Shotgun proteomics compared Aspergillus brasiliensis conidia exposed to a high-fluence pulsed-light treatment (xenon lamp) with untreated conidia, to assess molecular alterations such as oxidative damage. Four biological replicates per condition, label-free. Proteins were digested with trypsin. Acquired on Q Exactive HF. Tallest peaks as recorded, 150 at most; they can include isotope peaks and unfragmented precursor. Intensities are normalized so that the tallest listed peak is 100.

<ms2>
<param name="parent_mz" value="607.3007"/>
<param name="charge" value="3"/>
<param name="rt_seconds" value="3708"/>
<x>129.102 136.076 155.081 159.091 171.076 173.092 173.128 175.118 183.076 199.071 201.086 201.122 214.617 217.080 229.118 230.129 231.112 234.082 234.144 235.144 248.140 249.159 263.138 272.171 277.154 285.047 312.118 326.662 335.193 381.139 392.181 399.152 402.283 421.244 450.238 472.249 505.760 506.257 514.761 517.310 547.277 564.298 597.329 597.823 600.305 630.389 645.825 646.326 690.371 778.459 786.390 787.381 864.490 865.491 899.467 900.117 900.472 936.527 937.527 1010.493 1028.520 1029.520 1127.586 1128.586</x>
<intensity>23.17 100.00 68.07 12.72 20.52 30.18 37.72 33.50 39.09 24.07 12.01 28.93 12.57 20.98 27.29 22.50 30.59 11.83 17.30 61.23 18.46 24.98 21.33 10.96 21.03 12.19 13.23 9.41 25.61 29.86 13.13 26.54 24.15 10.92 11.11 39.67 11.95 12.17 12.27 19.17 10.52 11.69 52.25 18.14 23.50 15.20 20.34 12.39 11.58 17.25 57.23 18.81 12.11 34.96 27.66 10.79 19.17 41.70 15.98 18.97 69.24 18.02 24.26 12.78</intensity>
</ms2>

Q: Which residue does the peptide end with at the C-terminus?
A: That is lysine (K).

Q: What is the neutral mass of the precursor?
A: Applying (m/z − 1.00728) × 3 yields 1818.880 Da.

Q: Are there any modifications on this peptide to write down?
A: Nope.

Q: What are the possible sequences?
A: EAESLYVELWQHTSK
Certainty: 99%

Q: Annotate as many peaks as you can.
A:
- y(2), 234.144
- y(3), 335.193
- y(4), 472.249
- y(5), 600.305
- y(6), 786.390
- y(7), 899.467
- y(7)^2, 450.238
- y(8), 1028.520
- y(8)^2, 514.761
- y(9), 1127.586
- y(9)^2, 564.298
- y(10)^2, 645.825
- b(2), 201.086
- y(1)-H2O, 129.102
- y(8)-H2O, 1010.493
- y(8)-H2O^2, 505.760
- y(8)-NH3^2, 506.257
- b(2)-H2O, 183.076
- b(3)-H2O, 312.118
- b(4)-H2O, 399.152
- a(2), 173.092
- int(SL-CO), 173.128
- int(ES-H2O), 199.071
- int(SL), 201.122
- int(ES), 217.080
- int(VE), 229.118
- int(YV-CO), 235.144
- int(LY-CO), 249.159
- int(YV), 263.138
- int(LY), 277.154
- int(YVE), 392.181
- imm(Y), 136.076
- imm(W), 159.091
- y(10)^2+i, 646.326
- y(7)+i, 900.472
- y(8)+i, 1029.520
- y(9)+i, 1128.586